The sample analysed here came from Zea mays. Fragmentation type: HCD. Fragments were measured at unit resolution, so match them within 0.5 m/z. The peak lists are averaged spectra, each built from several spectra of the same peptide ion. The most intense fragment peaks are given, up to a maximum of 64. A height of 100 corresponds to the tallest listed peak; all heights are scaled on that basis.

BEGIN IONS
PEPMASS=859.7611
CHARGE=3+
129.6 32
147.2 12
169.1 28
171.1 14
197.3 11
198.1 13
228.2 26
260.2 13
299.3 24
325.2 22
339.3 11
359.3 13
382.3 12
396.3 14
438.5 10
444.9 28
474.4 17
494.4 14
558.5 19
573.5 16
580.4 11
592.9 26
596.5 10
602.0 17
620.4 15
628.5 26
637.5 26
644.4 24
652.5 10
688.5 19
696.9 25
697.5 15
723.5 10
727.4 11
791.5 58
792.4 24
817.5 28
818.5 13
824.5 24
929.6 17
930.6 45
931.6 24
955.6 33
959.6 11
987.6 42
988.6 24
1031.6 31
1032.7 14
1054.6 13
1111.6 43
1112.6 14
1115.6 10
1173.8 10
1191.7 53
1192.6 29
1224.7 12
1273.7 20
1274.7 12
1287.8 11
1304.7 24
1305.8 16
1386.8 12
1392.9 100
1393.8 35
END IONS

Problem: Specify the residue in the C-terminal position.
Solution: Lysine [K].

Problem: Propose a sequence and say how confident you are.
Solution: RPQM[Oxidation]DFPVQSAIC[Carbamidomethyl]TLEDVDVIK (prob. 99%)

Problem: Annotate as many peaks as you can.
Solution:
- y1, 147.2
- y2, 260.2
- y3, 359.3
- b3, 382.3
- b6^2, 396.3
- b7^2, 444.9
- y4, 474.4
- b8^2, 494.4
- b9^2, 558.5
- y5, 573.5
- y10^2, 596.5
- b10^2, 602.0
- b11-H2O^2, 628.5
- b11^2, 637.5
- b5, 644.4
- y6, 688.5
- b6, 791.5
- b6 iso1, 792.4
- y7, 817.5
- y7 iso1, 818.5
- b14^2, 824.5
- y8, 930.6
- y8 iso1, 931.6
- b8, 987.6
- b8 iso1, 988.6
- y9, 1031.6
- y9 iso1, 1032.7
- b9, 1115.6
- y10, 1191.7
- y10 iso1, 1192.6
- b11, 1273.7
- b11 iso1, 1274.7
- y11, 1304.7
- y11 iso1, 1305.8
- b12, 1386.8